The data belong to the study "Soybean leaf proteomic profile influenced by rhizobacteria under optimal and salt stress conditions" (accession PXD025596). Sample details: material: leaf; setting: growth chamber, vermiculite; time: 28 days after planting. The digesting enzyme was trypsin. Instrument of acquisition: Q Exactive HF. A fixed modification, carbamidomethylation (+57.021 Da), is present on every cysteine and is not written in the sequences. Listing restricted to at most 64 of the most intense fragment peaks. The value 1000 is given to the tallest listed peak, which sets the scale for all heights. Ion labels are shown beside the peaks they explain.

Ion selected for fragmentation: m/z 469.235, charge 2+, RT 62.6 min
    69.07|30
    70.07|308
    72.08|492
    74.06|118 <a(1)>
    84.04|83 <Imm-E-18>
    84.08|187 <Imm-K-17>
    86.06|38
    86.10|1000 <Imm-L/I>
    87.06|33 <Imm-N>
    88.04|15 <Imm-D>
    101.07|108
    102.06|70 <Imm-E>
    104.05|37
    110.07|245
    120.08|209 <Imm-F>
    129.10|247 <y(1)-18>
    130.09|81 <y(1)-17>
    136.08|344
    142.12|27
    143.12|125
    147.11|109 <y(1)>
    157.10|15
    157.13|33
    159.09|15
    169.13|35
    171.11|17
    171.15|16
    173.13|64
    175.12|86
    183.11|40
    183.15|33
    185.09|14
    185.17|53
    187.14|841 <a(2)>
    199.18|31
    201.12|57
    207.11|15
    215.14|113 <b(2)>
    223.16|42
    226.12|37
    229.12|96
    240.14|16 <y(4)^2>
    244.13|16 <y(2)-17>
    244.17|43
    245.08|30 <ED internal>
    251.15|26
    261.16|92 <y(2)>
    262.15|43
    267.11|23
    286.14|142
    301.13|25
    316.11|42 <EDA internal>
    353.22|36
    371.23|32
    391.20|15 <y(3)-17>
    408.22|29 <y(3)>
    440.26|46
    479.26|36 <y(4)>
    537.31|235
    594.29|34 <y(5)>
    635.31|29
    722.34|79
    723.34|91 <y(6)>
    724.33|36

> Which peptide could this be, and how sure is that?
TLEDAFNK - very high

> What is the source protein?
alanine transaminase (ALAAT1, I1KHJ4), residues 436 to 443 (not unique: other genes encoding it, 1).

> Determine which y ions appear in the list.
y1, y2, y3, y4, y5 and y6.

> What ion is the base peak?
m/z: 86.10 | Ion: Imm-L/I | Description: the immonium ion of leucine or isoleucine